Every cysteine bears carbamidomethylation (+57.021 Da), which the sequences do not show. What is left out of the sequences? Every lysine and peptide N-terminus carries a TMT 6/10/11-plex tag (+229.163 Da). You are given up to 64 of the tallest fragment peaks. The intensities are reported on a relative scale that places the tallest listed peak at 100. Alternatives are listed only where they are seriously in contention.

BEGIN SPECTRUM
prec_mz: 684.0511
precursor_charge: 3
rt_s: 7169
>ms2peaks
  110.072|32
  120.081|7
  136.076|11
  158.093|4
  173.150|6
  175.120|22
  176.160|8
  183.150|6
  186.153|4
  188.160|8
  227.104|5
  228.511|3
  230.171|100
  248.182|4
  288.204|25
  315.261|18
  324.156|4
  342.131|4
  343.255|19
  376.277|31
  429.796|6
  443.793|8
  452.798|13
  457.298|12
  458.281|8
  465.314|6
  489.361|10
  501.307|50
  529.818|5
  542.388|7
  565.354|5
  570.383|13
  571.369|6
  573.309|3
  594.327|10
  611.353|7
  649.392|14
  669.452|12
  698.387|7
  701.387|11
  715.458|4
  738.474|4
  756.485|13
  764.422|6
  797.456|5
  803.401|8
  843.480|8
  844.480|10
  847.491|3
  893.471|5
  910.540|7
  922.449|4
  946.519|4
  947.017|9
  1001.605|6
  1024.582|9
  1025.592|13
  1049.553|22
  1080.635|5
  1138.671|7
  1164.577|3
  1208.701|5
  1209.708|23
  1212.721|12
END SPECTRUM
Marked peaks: [(230.17, "intact tag"), (315.26, "a1"), (343.26, "b1"), (376.28, "y1"), (443.79, "b4 2+"), (489.36, "y2"), (501.31, "b5 2+"), (529.82, "b6 2+"), (649.39, "y3"), (701.39, "b9 2+"), (764.42, "y4"), (893.47, "y5"), (1001.61, "b5"), (1049.55, "y7"), (1164.58, "y8")]
Top hit: LKGEN(deam)GVEDCLK
Certainty: firm
Elemental formula: C80[13C]12H155N18[15N]3O28S | Mass error: -3.4 ppm | Matched intensity: 42% | Backbone bonds with an ion: 9 of 11 | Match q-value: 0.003 | Protein: Isoleucine--tRNA ligase, cytoplasmic (ILS1, P09436) | Protein positions: 742-753 | Species: Saccharomyces cerevisiae | Neutral mass: 2049.131 Da | Stretches of unproven order: K2-E4

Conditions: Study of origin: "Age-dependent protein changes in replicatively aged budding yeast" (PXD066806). The specimen is from Saccharomyces cerevisiae. Recorded for this sample: strain: BY4743 (diploid); material: isolated nuclei. Digestion protease: trypsin. Measured on Q Exactive.